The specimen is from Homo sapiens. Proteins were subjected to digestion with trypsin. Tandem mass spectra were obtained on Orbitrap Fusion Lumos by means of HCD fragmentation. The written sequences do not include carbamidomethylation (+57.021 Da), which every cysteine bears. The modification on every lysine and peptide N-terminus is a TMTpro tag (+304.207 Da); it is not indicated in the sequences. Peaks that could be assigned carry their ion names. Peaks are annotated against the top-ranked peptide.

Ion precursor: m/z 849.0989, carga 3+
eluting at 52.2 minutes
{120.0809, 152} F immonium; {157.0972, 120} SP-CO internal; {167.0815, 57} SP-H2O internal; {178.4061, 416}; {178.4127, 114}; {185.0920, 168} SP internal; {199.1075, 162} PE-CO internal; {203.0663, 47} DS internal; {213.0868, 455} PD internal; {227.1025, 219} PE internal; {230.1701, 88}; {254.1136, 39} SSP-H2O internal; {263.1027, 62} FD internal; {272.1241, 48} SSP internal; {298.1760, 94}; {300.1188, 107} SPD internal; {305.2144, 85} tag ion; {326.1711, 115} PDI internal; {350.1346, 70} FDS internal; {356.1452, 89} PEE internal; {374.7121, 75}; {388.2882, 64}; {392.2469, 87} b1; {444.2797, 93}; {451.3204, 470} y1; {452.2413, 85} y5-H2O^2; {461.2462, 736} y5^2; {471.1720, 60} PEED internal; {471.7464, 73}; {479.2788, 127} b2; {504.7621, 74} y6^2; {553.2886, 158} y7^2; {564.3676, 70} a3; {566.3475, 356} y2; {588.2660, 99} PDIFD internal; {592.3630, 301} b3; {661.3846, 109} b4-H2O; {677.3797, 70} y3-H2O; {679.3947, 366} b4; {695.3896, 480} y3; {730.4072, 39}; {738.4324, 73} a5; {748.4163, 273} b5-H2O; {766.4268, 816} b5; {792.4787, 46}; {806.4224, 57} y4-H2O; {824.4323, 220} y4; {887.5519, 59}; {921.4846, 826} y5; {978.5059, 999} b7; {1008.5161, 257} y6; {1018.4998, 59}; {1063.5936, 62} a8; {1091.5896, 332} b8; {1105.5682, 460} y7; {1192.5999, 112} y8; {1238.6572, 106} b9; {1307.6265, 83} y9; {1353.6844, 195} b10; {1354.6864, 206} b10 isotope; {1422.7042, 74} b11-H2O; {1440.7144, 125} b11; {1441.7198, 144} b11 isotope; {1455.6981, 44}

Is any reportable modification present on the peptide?
The answer is no.

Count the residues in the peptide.
Residues: 18.

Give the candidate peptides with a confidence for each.
SSLSSPDIFDSPSPEEDK 99%

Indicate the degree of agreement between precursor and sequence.
The error is +0.8 ppm relative to the theoretical m/z of 849.0982.